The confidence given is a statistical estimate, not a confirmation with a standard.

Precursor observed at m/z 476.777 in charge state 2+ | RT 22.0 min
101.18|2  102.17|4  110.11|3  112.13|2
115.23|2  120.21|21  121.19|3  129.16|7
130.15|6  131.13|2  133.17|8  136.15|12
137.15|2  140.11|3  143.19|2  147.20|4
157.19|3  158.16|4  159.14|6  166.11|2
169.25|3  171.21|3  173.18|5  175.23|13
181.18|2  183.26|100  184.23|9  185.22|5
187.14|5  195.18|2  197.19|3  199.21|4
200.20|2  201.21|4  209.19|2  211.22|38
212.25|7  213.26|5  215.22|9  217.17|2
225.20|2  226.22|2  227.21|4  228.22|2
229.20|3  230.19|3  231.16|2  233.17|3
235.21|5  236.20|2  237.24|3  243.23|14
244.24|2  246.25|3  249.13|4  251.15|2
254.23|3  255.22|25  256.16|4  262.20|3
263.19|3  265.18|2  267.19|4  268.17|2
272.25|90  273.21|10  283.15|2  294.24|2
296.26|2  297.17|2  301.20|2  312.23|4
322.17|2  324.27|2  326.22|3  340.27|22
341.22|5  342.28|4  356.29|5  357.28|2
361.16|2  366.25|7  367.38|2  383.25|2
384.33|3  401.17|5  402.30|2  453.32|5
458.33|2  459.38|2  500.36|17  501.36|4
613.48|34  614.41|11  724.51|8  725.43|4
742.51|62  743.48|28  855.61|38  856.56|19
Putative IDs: {"PLELVEPR": "99%"}
Mods: none; Calculated mass: 951.5389 Da; Intensity explained: 63%; Cleavages seen: 6 of 7; Protein match: Small ribosomal subunit protein uS9 (726439, A0A7M7G070); Location: 40-47; Neutral mass: 951.539 Da
Peak labels:
183.26 a2
272.25 y2
742.51 y6
211.22 b2
855.61 y7
613.48 y5
743.48 y6 iso1
255.22 y2-NH3
340.27 b3
856.56 y7 iso1
500.36 y4
175.23 y1
614.41 y5 iso1
724.51 y6-H2O
453.32 b4
158.16 y1-NH3
501.36 y4 iso1
312.23 a3
157.19 y1-H2O
254.23 y2-H2O
383.25 y3-H2O

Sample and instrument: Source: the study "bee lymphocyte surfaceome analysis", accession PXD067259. Material from Apis mellifera was analysed. Digestion protease: trypsin. Instrument and fragmentation method: Orbitrap Exploris 240, HCD. Fragment m/z values are accurate only to about 0.5.